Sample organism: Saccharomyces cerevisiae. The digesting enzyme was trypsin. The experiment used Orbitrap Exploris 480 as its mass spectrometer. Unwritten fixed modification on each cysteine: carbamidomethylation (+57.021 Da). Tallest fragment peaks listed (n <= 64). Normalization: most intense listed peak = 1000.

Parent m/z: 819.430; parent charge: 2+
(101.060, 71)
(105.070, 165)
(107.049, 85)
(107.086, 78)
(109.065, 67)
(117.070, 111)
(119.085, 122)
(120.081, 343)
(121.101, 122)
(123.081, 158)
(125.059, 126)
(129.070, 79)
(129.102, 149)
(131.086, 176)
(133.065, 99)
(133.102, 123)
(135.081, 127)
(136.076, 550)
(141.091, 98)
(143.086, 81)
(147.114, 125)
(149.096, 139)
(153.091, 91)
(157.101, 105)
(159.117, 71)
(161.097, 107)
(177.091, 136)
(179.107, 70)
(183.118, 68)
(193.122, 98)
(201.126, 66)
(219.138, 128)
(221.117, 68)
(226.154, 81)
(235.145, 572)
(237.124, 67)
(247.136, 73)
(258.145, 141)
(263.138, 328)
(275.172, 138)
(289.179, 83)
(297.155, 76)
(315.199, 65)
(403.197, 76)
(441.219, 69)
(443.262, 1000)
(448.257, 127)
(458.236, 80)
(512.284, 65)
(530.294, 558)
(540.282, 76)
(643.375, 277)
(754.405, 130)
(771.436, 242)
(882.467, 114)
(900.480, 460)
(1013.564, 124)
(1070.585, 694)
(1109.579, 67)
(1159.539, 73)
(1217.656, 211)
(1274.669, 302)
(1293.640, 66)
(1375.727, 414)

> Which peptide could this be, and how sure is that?
- VYTGFGLEQISPAQK, 0.99

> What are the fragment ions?
120.081 immonium F
129.102 y1-H2O+
136.076 immonium Y
147.114 y1+
235.145 a2+
258.145 y2-NH3+
263.138 b2+
275.172 y2+
297.155 int(PAQ)
403.197 b4-H2O+
443.262 y4+
512.284 y5-H2O+
530.294 y5+
643.375 y6+
754.405 y7-NH3+
771.436 y7+
882.467 y8-H2O+
900.480 y8+
1013.564 y9+
1070.585 y10+
1217.656 y11+
1274.669 y12+
1375.727 y13+